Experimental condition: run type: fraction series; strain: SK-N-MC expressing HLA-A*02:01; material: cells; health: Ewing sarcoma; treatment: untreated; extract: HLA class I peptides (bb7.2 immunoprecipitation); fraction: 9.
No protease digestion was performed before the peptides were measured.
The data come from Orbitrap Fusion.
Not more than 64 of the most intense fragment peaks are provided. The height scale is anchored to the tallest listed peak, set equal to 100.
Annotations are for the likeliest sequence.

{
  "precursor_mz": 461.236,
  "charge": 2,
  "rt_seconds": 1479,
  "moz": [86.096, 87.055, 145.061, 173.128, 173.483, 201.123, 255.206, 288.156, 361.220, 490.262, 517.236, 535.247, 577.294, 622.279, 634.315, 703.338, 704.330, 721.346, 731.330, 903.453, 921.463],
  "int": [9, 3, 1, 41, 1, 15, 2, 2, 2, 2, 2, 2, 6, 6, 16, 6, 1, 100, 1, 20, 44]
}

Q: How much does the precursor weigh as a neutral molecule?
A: M = (m/z − 1.00728) × 2 = 920.457 Da.

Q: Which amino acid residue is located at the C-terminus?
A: Valine (V)

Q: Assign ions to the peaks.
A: 86.10 [imm. L/I], 145.06 [internal SG], 173.13 [a2], 201.12 [b2], 288.16 [b3], 361.22 [y3], 490.26 [y4], 577.29 [y5], 634.32 [y6], 703.34 [y7-H2O], 721.35 [y7], 921.46 [prec]

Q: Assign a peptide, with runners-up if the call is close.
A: SLSGSERSV
Certainty: high

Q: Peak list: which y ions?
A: y3, y4, y5, y6 and y7.